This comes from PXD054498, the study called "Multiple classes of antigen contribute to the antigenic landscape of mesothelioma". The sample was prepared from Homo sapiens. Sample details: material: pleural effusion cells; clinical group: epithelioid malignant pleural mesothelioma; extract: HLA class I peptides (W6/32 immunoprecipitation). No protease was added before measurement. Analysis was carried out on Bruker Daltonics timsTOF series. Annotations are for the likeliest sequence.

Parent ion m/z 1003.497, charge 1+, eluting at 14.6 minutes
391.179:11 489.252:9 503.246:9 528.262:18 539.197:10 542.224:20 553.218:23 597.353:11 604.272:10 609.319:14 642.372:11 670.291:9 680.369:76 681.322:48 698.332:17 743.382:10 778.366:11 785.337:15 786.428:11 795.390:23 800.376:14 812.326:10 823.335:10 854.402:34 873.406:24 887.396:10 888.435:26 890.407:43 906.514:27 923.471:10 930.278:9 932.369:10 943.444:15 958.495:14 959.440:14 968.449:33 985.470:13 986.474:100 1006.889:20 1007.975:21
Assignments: 609.319 (y5); 680.369 (y6 +A); 795.390 (y7 +D); 542.224 (b5); 698.332 (b6 +R); 785.337 (b7 +S); 778.366 (y7-NH3); 681.322 (b6-NH3); 854.402 (b8-H2O); 985.470 (parent-H2O); 986.474 (parent-NH3)
Potential peptides: {"AHDAFRSSL": "near certain"}
Chemical formula: C43H66N14O14
Matched intensity: 45%
Observed mass: 1002.490 Da